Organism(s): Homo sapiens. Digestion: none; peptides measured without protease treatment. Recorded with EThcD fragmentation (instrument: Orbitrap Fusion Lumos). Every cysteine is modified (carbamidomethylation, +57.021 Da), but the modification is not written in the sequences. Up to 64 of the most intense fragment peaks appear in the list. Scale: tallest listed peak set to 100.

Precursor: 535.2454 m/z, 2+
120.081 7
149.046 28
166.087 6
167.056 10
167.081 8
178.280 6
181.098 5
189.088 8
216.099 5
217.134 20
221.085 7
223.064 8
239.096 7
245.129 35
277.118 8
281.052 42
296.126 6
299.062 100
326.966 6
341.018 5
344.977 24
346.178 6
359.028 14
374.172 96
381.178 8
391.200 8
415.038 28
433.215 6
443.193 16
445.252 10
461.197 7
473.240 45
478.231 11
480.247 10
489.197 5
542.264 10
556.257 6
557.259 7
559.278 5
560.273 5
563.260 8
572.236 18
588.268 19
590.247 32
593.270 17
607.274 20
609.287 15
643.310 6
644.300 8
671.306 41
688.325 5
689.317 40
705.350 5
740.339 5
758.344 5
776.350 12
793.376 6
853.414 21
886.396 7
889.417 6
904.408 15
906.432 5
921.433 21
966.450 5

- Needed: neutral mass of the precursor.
  1068.476 Da, which is the difference m/z − 1.00728 multiplied by 2.

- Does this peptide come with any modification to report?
  Negative.

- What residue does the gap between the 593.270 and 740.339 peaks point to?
  It works out to 147.069, which fits phenylalanine (F) (residue mass 147.068).

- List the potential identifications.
  DTPFEVSQF
How sure: near certain

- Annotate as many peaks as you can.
  - F immonium, 120.08
- y1+, 166.09
- a2+, 189.09
- y2-NH3+, 277.12
- b3-H2O+, 296.13
- TPF internal, 346.18
- PFE internal, 374.17
- y3+, 381.18
- b4-H2O+, 443.19
- PFEV internal, 473.24
- c4+, 478.23
- y4+, 480.25
- PFEVS internal, 560.27
- b5-H2O+, 572.24
- b5+, 590.25
- z5+, 593.27
- c5+, 607.27
- y5+, 609.29
- b6-H2O+, 671.31
- b6+, 689.32
- z6+, 740.34
- b7-H2O+, 758.34
- b7+, 776.35
- c7+, 793.38
- y7+, 853.41
- b8-H2O+, 886.40
- b8+, 904.41
- c8+, 921.43